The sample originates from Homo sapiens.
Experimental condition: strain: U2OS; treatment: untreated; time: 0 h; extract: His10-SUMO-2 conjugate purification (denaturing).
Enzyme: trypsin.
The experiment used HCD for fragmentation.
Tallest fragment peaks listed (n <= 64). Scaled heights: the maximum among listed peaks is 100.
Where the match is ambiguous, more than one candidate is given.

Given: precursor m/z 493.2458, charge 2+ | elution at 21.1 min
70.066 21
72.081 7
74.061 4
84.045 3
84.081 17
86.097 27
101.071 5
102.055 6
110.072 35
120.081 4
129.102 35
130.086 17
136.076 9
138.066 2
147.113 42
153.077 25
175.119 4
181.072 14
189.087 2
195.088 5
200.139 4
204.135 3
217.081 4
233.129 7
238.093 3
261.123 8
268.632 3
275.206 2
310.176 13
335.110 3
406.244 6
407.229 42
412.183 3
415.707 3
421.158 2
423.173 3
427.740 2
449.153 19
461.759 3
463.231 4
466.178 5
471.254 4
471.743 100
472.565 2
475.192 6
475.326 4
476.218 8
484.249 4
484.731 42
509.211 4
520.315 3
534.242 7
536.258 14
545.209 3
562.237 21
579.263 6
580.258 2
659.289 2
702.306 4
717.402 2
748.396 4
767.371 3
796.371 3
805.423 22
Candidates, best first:
- [+43.0058]-HGNNLPYK (prob. 99%)
Modified residues: carbamylation on the N-terminus
Calculated mass: 984.4777 Da
Precursor error: -0.7 ppm
Intensity explained: 63%
Cleavages seen: 6 of 7
Species: Homo sapiens
Observed mass: 984.477 Da
Residues the ladder does not order: none
Fragment assignments:
mz,ion
147.113,y(1)
310.176,y(2)
407.229,y(3)
520.315,y(4)
748.396,y(6)
805.423,y(7)
181.072,b(1)
238.093,b(2)
466.178,b(4)
579.263,b(5)
129.102,y(1)-H2O
130.086,y(1)-NH3
335.110,b(3)-NH3
449.153,b(4)-NH3
562.237,b(5)-NH3
659.289,b(6)-NH3
153.077,a(1)
484.731,p-NH3++
233.129,int. PY-CO
261.123,int. PY
70.066,imm(P)
84.081,imm(K-NH3)
86.097,imm(L/I)
110.072,imm(H)
136.076,imm(Y)